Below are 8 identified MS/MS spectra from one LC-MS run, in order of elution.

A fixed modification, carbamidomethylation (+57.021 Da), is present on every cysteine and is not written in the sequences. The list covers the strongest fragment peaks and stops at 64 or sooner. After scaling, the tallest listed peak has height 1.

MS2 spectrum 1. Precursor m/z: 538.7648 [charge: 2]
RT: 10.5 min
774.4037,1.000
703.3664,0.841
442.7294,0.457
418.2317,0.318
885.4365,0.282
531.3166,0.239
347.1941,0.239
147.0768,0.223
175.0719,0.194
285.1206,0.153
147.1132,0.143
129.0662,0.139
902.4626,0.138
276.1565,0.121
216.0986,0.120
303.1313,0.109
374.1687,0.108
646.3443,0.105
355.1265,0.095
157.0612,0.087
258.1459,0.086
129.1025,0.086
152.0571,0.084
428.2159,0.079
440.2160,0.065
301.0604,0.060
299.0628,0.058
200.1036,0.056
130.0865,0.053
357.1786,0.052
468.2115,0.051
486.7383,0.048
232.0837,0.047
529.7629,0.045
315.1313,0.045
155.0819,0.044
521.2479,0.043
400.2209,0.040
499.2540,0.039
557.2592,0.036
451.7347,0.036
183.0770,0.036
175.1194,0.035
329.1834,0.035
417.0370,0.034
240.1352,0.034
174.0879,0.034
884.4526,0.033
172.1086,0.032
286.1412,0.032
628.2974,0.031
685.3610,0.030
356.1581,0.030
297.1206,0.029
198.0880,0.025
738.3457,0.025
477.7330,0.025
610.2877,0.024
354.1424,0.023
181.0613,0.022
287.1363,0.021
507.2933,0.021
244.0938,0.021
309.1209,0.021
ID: SSQAGDIAAEK
Estimated confidence: confident, 99%
Other possibilities: none
What each peak is: 129.07 [int. AG] | 129.10 [y1-H2O] | 130.09 [y1-NH3] | 147.08 [a2] | 147.11 [y1] | 157.06 [b2-H2O] | 172.11 [int. QA-CO] | 175.07 [b2] | 198.09 [int. SQ-H2O] | 200.10 [int. QA] | 216.10 [int. SQ] | 244.09 [int. AGD] | 258.15 [y2-H2O] | 276.16 [y2] | 285.12 [b3-H2O] | 286.14 [int. GDI] | 287.14 [int. SQA] | 303.13 [b3] | 329.18 [y3-H2O] | 347.19 [y3] | 356.16 [b4-H2O] | 357.18 [int. AGDI] | 374.17 [b4] | 400.22 [y4-H2O] | 418.23 [y4] | 442.73 [y9-H2O²⁺] | 451.73 [y9²⁺] | 486.74 [y10-NH3²⁺] | 529.76 [precursor-H2O²⁺] | 531.32 [y5] | 646.34 [y6] | 685.36 [y7-H2O] | 703.37 [y7] | 774.40 [y8] | 884.45 [y9-H2O] | 885.44 [y9-NH3] | 902.46 [y9]

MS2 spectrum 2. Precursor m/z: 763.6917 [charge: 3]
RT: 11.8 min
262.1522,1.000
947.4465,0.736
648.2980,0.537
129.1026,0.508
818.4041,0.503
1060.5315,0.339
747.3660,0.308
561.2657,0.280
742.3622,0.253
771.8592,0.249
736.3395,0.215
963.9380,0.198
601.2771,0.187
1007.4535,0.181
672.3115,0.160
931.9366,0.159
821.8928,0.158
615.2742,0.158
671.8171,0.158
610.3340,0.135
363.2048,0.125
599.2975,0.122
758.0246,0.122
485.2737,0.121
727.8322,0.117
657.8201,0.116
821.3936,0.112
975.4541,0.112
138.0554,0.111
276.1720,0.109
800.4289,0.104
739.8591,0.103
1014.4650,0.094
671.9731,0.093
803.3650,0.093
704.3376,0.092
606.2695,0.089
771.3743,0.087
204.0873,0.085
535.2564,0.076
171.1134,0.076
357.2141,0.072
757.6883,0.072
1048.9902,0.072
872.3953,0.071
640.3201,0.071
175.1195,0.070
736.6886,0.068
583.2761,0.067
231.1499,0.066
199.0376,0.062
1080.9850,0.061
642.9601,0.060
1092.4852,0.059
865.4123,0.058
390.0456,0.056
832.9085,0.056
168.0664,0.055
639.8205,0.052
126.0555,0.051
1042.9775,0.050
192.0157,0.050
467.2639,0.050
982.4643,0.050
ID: KFSPSHSSM(+15.99)SHLEAVSPSDSR
Estimated confidence: confident, 99%
Other possibilities: none
What each peak is: 171.11 [int. AV] | 175.12 [y1] | 262.15 [y2] | 276.17 [b2] | 363.20 [b3] | 561.27 [y5] | 599.30 [y11²⁺] | 606.27 [b11-H2O²⁺] | 615.27 [b11²⁺] | 642.96 [y18³⁺] | 648.30 [y6] | 671.82 [b12²⁺] | 671.97 [y19³⁺] | 672.31 [y19³⁺ M+1] | 727.83 [b13-NH3²⁺] | 736.34 [b13²⁺] | 742.36 [precursor-CH4SO³⁺] | 747.37 [y7] | 757.69 [precursor-H2O³⁺] | 758.02 [precursor-NH3³⁺] | 771.37 [b7] | 771.86 [b14²⁺] | 803.37 [y15²⁺] | 818.40 [y8] | 821.39 [b15²⁺] | 821.89 [b15²⁺ M+1] | 931.94 [y18-CH4SO²⁺] | 947.45 [y9] | 963.94 [y18²⁺] | 975.45 [y19-CH4SO²⁺] | 1007.45 [y19²⁺] | 1014.47 [b19²⁺] | 1048.99 [y20-CH4SO²⁺] | 1060.53 [y10] | 1080.99 [y20²⁺] | 1092.49 [b10]

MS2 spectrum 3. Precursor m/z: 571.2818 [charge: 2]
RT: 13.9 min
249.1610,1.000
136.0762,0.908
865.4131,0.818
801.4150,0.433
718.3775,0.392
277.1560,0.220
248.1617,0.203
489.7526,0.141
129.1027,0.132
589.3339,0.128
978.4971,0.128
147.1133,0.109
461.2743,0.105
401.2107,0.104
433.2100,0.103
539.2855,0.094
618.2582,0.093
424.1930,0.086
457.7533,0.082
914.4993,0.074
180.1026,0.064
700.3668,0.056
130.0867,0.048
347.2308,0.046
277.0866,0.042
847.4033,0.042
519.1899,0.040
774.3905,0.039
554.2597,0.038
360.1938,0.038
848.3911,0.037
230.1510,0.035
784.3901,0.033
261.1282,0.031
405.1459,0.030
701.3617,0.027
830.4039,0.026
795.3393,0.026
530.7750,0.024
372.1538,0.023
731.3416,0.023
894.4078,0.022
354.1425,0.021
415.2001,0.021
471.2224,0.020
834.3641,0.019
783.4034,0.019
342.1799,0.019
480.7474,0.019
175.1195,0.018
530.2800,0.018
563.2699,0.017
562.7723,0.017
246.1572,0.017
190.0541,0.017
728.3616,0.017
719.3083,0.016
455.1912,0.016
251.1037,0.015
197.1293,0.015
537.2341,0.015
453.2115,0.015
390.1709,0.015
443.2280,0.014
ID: YLM(+15.99)EQNVTK
Estimated confidence: confident, 99%
Other possibilities: none
What each peak is: 129.10 [y1-H2O] | 130.09 [y1-NH3] | 136.08 [imm Y] | 147.11 [y1] | 230.15 [y2-H2O] | 248.16 [y2] | 249.16 [a2] | 261.13 [int. LM(+15.99)] | 277.09 [int. M(+15.99)E] | 277.16 [b2] | 342.18 [int. QNV] | 347.23 [y3] | 354.14 [int. EQN-H2O] | 360.19 [b3-CH4SO] | 372.15 [int. EQN] | 390.17 [int. LM(+15.99)E] | 401.21 [y7-CH4SO²⁺] | 405.15 [int. M(+15.99)EQ] | 424.19 [b3] | 433.21 [y7²⁺] | 443.23 [int. QNVT] | 457.75 [y8-CH4SO²⁺] | 461.27 [y4] | 471.22 [int. EQNV] | 480.75 [y8-H2O²⁺] | 489.75 [y8²⁺] | 519.19 [int. M(+15.99)EQN] | 539.29 [precursor-CH4SO²⁺] | 562.77 [precursor-NH3²⁺] | 563.27 [precursor-NH3²⁺ M+1] | 589.33 [y5] | 700.37 [y6-H2O] | 718.38 [y6] | 731.34 [b6-CH4SO] | 795.34 [b6] | 801.42 [y7-CH4SO] | 830.40 [b7-CH4SO] | 847.40 [y7-H2O] | 848.39 [y7-NH3] | 865.41 [y7] | 894.41 [b7] | 914.50 [y8-CH4SO] | 978.50 [y8]

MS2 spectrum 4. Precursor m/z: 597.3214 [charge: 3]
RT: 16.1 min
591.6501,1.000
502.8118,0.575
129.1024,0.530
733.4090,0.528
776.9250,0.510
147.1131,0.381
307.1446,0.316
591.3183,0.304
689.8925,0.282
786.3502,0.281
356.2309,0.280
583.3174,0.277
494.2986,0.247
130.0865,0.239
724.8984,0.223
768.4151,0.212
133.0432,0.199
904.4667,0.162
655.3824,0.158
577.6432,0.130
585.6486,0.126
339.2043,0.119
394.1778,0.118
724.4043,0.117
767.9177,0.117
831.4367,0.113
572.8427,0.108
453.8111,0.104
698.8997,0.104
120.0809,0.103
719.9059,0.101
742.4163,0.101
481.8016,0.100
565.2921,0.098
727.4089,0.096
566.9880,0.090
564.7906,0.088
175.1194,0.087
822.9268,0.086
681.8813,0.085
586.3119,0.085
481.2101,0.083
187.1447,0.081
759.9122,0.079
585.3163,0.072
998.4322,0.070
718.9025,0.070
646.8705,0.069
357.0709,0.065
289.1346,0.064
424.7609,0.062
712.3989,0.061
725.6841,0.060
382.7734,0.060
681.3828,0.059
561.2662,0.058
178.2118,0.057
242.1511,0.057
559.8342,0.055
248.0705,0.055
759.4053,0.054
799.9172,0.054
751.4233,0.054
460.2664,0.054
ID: RRRPLLPDGTFSSCK
Estimated confidence: fairly confident, 90%
Other possibilities: none
What each peak is: 120.08 [imm F] | 129.10 [y1-H2O] | 130.09 [y1-NH3] | 133.04 [imm C(cam)] | 147.11 [y1] | 248.07 [int. SC] | 289.13 [y2-H2O] | 307.14 [y2] | 394.18 [y3] | 481.21 [y4] | 494.30 [b8-NH3²⁺] | 502.81 [b8²⁺] | 572.84 [b10-H2O²⁺] | 591.32 [precursor-H2O³⁺] | 591.65 [precursor-NH3³⁺] | 646.87 [b11-NH3²⁺] | 655.38 [b11²⁺] | 689.89 [b12-H2O²⁺] | 698.90 [b12²⁺] | 733.41 [b13-H2O²⁺] | 742.42 [b13²⁺] | 786.35 [y7] | 998.43 [y9]

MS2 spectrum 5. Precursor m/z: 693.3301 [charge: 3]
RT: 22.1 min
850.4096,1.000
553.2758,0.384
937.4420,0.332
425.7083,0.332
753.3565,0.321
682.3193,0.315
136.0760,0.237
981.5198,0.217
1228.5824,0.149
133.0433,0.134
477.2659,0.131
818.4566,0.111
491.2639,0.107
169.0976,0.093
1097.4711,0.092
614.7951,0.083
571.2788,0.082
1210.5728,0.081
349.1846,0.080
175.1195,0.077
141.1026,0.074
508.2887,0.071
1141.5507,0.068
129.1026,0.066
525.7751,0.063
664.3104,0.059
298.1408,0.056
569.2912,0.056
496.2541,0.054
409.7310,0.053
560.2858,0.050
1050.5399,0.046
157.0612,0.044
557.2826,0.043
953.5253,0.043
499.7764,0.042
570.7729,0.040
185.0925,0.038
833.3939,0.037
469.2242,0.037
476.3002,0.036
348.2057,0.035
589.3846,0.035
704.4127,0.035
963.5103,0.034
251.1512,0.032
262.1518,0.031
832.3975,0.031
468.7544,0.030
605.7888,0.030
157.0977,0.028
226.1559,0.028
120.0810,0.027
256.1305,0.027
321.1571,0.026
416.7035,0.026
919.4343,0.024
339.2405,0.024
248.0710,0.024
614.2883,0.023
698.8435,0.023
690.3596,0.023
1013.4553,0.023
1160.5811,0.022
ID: KPLHLDGGYCSPAEGFSSR
Estimated confidence: confident, 99%
Other possibilities: none
What each peak is: 120.08 [imm F] | 133.04 [imm C(cam)] | 136.08 [imm Y] | 141.10 [int. PA-CO] | 157.10 [int. SP-CO] | 169.10 [int. PA] | 175.12 [y1] | 185.09 [int. SP] | 226.16 [b2] | 248.07 [int. CS] | 251.15 [int. LH] | 256.13 [int. SPA] | 262.15 [y2] | 298.14 [int. PAE] | 339.24 [b3] | 348.21 [int. PLH] | 349.18 [y3] | 409.73 [b8²⁺] | 416.70 [y8-H2O²⁺] | 425.71 [y8²⁺] | 469.22 [y9²⁺] | 476.30 [b4] | 491.26 [b9²⁺] | 496.25 [y4] | 553.28 [y5] | 571.28 [b10²⁺] | 589.38 [b5] | 605.79 [b11-H2O²⁺] | 614.80 [b11²⁺] | 664.31 [y6-H2O] | 682.32 [y6] | 698.84 [b13²⁺] | 704.41 [b6] | 753.36 [y7] | 818.46 [b8] | 832.40 [y8-H2O] | 850.41 [y8] | 919.43 [y9-H2O] | 937.44 [y9] | 953.53 [a9] | 963.51 [b9-H2O] | 981.52 [b9] | 1097.47 [y10] | 1141.55 [b10] | 1210.57 [b11-H2O] | 1228.58 [b11]

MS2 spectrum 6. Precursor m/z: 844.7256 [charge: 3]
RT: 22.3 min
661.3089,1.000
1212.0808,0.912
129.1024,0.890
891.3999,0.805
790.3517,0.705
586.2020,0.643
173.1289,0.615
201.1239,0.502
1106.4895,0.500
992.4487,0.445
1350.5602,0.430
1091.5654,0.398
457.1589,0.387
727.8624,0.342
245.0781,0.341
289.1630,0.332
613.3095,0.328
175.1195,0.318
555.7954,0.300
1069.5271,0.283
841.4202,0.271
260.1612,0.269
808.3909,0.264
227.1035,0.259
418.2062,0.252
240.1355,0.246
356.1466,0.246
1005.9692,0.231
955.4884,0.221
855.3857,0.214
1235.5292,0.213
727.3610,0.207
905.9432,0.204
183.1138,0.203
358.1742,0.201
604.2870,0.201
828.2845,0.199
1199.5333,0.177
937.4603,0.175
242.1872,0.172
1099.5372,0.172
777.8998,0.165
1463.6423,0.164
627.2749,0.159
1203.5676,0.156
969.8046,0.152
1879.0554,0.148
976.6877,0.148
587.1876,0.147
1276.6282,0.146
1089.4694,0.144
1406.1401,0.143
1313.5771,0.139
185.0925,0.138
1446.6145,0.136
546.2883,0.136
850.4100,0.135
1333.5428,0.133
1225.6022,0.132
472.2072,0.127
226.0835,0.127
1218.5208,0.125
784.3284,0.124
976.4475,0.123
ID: IKNSPSEAQNLDENTTEGWENR
Estimated confidence: confident, 99%
Other possibilities: none
What each peak is: 175.12 [y1] | 242.19 [b2] | 289.16 [y2] | 418.21 [y3] | 472.21 [int. NLDE] | 604.29 [y4] | 627.27 [int. PSEAQN] | 661.31 [y5] | 790.35 [y6] | 891.40 [y7] | 955.49 [b9] | 992.45 [y8] | 1069.53 [b10] | 1089.47 [y9-NH3] | 1106.49 [y9] | 1235.53 [y10] | 1333.54 [y11-NH3] | 1350.56 [y11] | 1446.61 [y12-NH3] | 1463.64 [y12]

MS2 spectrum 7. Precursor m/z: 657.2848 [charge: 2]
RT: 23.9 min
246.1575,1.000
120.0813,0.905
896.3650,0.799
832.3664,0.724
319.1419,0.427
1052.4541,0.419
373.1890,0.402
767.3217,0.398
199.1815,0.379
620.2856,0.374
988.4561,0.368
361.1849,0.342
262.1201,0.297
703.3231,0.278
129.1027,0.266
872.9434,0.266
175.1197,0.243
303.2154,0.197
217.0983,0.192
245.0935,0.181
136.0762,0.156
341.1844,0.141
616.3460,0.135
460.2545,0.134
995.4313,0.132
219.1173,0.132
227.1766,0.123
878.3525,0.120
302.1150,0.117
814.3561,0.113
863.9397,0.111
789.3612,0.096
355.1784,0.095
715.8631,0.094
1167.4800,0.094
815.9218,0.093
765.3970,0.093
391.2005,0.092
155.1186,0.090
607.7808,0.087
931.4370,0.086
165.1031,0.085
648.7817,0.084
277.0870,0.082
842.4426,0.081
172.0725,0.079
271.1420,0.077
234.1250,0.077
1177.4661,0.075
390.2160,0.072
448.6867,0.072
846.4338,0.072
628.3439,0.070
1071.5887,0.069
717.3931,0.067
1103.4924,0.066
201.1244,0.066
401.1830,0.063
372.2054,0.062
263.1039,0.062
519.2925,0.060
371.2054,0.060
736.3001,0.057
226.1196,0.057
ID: FNGVEM(+15.99)CVDAR
Estimated confidence: confident, 99%
Other possibilities: none
What each peak is: 120.08 [imm F] | 172.07 [int. NG] | 175.12 [y1] | 234.13 [a2] | 245.09 [b2-NH3] | 246.16 [y2] | 262.12 [b2] | 271.14 [int. NGV] | 277.09 [int. EM(+15.99)] | 302.12 [b3-NH3] | 319.14 [b3] | 361.18 [y3] | 401.18 [b4-NH3] | 448.69 [y7²⁺] | 460.25 [y4] | 620.29 [y5] | 703.32 [y6-CH4SO] | 767.32 [y6] | 832.37 [y7-CH4SO] | 878.35 [y7-H2O] | 896.37 [y7] | 931.44 [y8-CH4SO] | 988.46 [y9-CH4SO] | 995.43 [y8] | 1052.45 [y9]

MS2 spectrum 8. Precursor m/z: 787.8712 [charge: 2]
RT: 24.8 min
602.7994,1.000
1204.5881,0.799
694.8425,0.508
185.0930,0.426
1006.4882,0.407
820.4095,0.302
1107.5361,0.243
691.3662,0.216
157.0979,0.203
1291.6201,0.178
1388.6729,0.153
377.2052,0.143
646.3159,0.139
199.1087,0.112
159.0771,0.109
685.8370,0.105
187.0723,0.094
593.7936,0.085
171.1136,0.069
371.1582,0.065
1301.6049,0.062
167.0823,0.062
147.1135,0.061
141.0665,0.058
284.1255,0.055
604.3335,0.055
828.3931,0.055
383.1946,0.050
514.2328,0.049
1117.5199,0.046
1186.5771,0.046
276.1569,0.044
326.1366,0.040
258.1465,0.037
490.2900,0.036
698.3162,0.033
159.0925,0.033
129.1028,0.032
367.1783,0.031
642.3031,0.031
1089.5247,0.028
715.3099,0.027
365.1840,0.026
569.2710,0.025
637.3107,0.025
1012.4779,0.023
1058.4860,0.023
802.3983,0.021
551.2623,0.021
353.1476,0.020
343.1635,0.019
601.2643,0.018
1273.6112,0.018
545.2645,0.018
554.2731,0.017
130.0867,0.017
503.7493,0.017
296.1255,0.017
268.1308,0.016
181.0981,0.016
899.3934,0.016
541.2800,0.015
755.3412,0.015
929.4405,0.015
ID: GEPSPTWESNITEK
Estimated confidence: confident, 99%
Other possibilities: none
What each peak is: 129.10 [y1-H2O] | 130.09 [y1-NH3] | 147.11 [y1] | 157.10 [int. PS-CO] | 159.08 [a2] | 159.09 [imm W] | 167.08 [int. PS-H2O] | 171.11 [int. PT-CO] | 181.10 [int. PT-H2O] | 185.09 [int. PS] | 187.07 [b2] | 199.11 [int. PT] | 258.15 [y2-H2O] | 276.16 [y2] | 284.13 [b3] | 343.16 [a4] | 353.15 [b4-H2O] | 371.16 [b4] | 377.21 [y3] | 383.19 [int. PSPT] | 490.29 [y4] | 503.75 [y8²⁺] | 514.23 [int. PTWE] | 545.26 [y9-H2O²⁺] | 554.27 [y9²⁺] | 569.27 [int. PSPTW] | 593.79 [y10-H2O²⁺] | 601.26 [int. PTWES] | 602.80 [y10²⁺] | 604.33 [y5] | 637.31 [y11-H2O²⁺] | 646.32 [y11²⁺] | 685.84 [y12-H2O²⁺] | 691.37 [y6] | 694.84 [y12²⁺] | 698.32 [int. PSPTWE] | 715.31 [int. PTWESN] | 755.34 [b7] | 802.40 [y7-H2O] | 820.41 [y7] | 1006.49 [y8] | 1089.52 [y9-H2O] | 1107.54 [y9] | 1186.58 [y10-H2O] | 1204.59 [y10] | 1273.61 [y11-H2O] | 1291.62 [y11] | 1388.67 [y12]

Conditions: Sampled organism(s): Homo sapiens. The study asks how SETD5 drives stemness of colorectal cancer cells and whether it mediates OGT-catalyzed O-GlcNAcylation of RNA polymerase II. For mass spectrometry, Flag-tagged SETD5 was expressed in HEK293T cells together with OGT under OGA inhibitor (Thiamet-G) treatment, immunoprecipitated, and gel-digested to map its O-GlcNAcylation sites. Conditions of this sample: strain: HEK293T; material: cells, anti-FLAG immunoprecipitate (SETD5 gel band); genotype: Flag-SETD5 and OGT overexpression; treatment: Thiamet-G (OGA inhibitor); extract: anti-FLAG immunoprecipitation, in-gel tryptic digest. Protease for the digest: trypsin. Acquisition details: instrument Orbitrap Fusion Lumos, fragmentation HCD.